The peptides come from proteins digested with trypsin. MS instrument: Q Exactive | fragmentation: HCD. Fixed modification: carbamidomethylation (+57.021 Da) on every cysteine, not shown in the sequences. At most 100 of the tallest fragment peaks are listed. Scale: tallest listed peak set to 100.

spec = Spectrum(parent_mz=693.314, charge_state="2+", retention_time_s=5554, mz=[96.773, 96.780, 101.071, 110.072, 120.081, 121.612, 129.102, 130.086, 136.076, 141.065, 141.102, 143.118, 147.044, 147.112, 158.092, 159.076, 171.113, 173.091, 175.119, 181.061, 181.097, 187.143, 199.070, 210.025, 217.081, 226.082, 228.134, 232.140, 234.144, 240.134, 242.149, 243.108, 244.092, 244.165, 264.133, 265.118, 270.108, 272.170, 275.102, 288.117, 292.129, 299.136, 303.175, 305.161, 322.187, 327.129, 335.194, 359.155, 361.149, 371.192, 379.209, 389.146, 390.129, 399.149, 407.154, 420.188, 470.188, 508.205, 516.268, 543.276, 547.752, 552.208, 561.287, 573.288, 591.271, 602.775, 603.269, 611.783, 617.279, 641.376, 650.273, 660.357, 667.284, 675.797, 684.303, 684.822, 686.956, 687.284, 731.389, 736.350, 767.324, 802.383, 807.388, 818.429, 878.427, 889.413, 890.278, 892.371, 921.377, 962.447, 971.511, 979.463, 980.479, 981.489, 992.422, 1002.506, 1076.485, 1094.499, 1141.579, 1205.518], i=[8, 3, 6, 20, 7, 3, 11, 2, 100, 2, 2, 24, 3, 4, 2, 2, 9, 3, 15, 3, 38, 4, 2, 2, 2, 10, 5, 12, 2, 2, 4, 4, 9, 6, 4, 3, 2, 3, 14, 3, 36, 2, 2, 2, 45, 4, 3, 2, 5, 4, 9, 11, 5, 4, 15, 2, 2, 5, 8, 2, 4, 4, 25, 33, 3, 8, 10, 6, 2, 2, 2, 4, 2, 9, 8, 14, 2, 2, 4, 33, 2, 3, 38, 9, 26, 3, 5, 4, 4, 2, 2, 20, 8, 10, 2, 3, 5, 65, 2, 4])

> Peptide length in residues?
Residue count: 12.

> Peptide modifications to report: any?
No modification to report.

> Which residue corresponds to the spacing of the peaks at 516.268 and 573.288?
The observed gap, 57.020, agrees with the residue mass of glycine (G), 57.021.

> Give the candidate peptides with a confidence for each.
1) YQDTAAYGHFGR (confidence 0.99)

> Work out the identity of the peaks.
101.071 -> imm(Q); 110.072 -> imm(H); 120.081 -> imm(F); 136.076 -> imm(Y); 158.092 -> y(1)-NH3; 173.091 -> int(TA); 175.119 -> y(1); 199.070 -> int(DT-H2O); 217.081 -> int(DT); 232.140 -> y(2); 244.092 -> int(QD); 264.133 -> a(2); 270.108 -> int(DTA-H2O); 275.102 -> b(2)-NH3; 288.117 -> int(DTA); 292.129 -> b(2); 359.155 -> int(DTAA); 379.209 -> y(3); 389.146 -> b(3)-H2O; 390.129 -> b(3)-NH3; 407.154 -> b(3); 508.205 -> b(4); 516.268 -> y(4); 547.752 -> y(10)++; 573.288 -> y(5); 602.775 -> y(11)-H2O++; 603.269 -> y(11)-NH3++; 611.783 -> y(11)++; 650.273 -> b(6); 684.303 -> precursor-H2O++; 736.350 -> y(6); 807.388 -> y(7); 878.427 -> y(8); 962.447 -> y(9)-NH3; 1076.485 -> y(10)-H2O; 1094.499 -> y(10)

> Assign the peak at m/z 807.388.
The annotation at m/z 807.388 is y(7), which stands for the last 7 residues (AYGHFGR), charge 1+.

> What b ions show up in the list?
b2, b3, b4 and b6.

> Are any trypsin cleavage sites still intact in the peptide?
None present.

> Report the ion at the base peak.
Ion: imm(Y). m/z: 136.076. Corresponds to the immonium ion of tyrosine.